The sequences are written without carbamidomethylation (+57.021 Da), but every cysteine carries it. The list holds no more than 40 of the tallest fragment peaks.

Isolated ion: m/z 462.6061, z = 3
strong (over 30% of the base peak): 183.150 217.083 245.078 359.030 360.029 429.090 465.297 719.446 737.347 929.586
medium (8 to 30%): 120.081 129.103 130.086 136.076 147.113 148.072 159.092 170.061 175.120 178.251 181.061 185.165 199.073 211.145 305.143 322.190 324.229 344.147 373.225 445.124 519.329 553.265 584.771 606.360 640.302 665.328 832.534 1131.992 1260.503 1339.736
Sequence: DEVIPLLSPFKK
Match confidence: confident
PTMs: none; Molecular formula: C66H108N14O18; Error: -0.1 ppm; Matched intensity: 51%; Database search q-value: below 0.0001; Source protein: K+/Cl-Cotransporter (kcc-1, S6FWN4); Precursor neutral mass: 1384.796 Da
Explained peaks: 465.297: y8^2, 217.083: a2, 245.078: b2, 929.586: y8, 719.446: y6, 183.150: internal IP-CO, 519.329: y4, 606.360: y5, 211.145: internal IP, 832.534: y7, 120.081: imm F, 344.147: b3, 129.103: y1-H2O, 373.225: internal PFK, 147.113: y1, 324.229: internal IPL, 130.086: y1-NH3

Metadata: Species: Caenorhabditis elegans. Experimental condition: material: whole body; genotype: wild type; treatment: Escherichia coli OP50 (control); time: 12 h post L4 (young adult); medium: peptone-free medium plates. The sample was digested using trypsin. The spectra come from Orbitrap Fusion Lumos, and fragmentation was by HCD.